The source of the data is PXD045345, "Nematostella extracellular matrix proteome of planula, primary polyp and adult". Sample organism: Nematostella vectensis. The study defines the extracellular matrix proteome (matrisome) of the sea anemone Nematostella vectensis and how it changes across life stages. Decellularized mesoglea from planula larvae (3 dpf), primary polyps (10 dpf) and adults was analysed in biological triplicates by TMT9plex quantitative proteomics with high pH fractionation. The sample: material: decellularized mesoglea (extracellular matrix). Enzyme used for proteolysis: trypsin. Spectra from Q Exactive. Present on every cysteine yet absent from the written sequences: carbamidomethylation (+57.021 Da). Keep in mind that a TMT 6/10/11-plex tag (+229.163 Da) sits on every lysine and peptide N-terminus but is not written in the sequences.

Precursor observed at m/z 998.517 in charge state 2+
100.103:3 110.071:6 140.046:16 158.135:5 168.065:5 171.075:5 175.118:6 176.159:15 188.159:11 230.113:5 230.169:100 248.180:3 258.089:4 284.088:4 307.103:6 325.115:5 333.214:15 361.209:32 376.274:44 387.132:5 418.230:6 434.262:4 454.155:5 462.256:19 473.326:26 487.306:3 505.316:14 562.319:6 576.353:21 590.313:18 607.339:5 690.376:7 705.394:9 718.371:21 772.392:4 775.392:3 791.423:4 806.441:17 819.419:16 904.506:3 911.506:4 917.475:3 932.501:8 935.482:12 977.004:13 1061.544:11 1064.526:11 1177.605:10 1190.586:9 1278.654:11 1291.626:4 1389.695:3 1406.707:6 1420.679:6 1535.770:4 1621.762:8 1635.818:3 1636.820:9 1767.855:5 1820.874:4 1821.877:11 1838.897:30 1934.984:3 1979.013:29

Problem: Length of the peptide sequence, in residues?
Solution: Residues: 13.

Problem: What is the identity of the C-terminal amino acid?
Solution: K, that is, lysine.

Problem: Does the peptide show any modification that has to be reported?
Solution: Yes, it is modified: deamidation on Q10.

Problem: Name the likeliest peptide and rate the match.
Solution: MTQQTLEETQ(deam)AEK
Conf.: 99%

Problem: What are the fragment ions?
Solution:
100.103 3 n/a
110.071 6 n/a
140.046 16 n/a
158.135 5 n/a
168.065 5 n/a
171.075 5 n/a
175.118 6 n/a
176.159 15 n/a
188.159 11 n/a
230.113 5 int. TQ
230.169 100 cleaved tag
248.180 3 n/a
258.089 4 n/a
284.088 4 n/a
307.103 6 n/a
325.115 5 n/a
333.214 15 a1
361.209 32 b1
376.274 44 y1
387.132 5 n/a
418.230 6 n/a
434.262 4 a2
454.155 5 n/a
462.256 19 b2
473.326 26 n/a
487.306 3 y2-18
505.316 14 y2
562.319 6 a3
576.353 21 y3
590.313 18 b3
607.339 5 n/a
690.376 7 a4
705.394 9 y4
718.371 21 b4
772.392 4 n/a
775.392 3 n/a
791.423 4 a5
806.441 17 y5
819.419 16 b5
904.506 3 a6
911.506 4 n/a
917.475 3 y6-18
932.501 8 b6
935.482 12 y6
977.004 13 n/a
1061.544 11 b7
1064.526 11 y7
1177.605 10 y8
1190.586 9 b8
1278.654 11 y9
1291.626 4 b9
1389.695 3 y10-17
1406.707 6 y10
1420.679 6 b10
1535.770 4 n/a
1621.762 8 n/a
1635.818 3 y12
1636.820 9 n/a
1767.855 5 n/a
1820.874 4 n/a
1821.877 11 n/a
1838.897 30 n/a
1934.984 3 n/a
1979.013 29 n/a

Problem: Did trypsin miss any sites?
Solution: Missed sites: 0.

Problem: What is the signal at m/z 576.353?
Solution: m/z 576.353 corresponds to y3, i.e. the last 3 residues (AEK), charge 1+.